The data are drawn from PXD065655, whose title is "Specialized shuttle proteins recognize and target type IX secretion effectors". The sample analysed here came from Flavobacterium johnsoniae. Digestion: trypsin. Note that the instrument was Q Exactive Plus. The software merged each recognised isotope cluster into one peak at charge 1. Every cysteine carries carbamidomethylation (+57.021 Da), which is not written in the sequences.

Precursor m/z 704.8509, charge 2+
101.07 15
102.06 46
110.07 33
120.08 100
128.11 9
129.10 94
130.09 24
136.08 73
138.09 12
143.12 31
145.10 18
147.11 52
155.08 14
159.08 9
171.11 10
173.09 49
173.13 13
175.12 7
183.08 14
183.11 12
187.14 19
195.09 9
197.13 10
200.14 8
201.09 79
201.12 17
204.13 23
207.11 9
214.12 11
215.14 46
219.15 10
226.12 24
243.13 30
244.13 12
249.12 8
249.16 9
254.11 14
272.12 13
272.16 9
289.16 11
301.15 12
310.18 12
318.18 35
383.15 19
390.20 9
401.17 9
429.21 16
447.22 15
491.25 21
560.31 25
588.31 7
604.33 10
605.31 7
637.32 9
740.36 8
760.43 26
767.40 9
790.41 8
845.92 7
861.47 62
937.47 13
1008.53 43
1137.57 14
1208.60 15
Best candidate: unidentified
Neutral mass: 1407.687 Da